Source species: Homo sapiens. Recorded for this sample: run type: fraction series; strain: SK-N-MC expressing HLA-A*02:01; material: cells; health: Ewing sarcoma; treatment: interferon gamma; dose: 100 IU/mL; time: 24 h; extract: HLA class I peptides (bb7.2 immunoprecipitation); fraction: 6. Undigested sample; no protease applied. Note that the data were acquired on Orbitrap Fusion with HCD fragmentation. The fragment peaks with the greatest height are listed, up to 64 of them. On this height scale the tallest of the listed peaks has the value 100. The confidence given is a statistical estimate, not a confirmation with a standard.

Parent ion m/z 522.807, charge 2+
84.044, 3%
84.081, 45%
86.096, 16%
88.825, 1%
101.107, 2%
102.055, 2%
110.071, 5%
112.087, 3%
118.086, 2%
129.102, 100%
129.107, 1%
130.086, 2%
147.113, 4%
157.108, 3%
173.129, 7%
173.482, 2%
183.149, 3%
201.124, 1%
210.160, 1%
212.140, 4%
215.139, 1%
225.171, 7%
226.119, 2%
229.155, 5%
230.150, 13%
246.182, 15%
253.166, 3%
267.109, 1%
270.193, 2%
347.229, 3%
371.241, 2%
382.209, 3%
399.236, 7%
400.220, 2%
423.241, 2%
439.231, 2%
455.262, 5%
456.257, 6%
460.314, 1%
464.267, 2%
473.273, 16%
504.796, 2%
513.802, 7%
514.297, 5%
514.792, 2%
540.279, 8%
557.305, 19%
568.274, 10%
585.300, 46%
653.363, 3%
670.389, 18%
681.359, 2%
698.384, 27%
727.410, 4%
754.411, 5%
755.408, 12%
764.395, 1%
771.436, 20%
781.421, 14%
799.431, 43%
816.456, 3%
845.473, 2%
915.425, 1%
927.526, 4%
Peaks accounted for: 118.086 -> y1, 246.182 -> y2, 347.229 -> y3, 460.314 -> y4, 270.193 -> b2, 399.236 -> b3, 456.257 -> b4, 585.300 -> b5, 698.384 -> b6, 799.431 -> b7, 400.220 -> b7(2+), 927.526 -> b8, 464.267 -> b8(2+), 229.155 -> y2-17, 253.166 -> b2-17, 382.209 -> b3-17, 439.231 -> b4-17, 568.274 -> b5-17, 681.359 -> b6-17, 781.421 -> b7-18, 455.262 -> b8-18(2+), 371.241 -> a3, 557.305 -> a5, 670.389 -> a6, 771.436 -> a7, 513.802 -> prec-18(2+), 514.297 -> prec-17(2+), 212.140 -> TK-18 internal, 215.139 -> LT internal, 230.150 -> TK internal, 84.044 -> imm E-18, 84.081 -> imm K-17, 86.096 -> imm L/I, 101.107 -> imm K, 102.055 -> imm E, 112.087 -> imm R-17
Possible identities: {"RLEGELTKV": "confident"}
Elemental formula: C45H81N13O15 | Share of listed intensity explained: 64% | Bonds covered: 7 of 8 | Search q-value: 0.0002 | Taxon: Homo sapiens | Observed mass: 1043.599 Da | Order taken from the database: R1-L2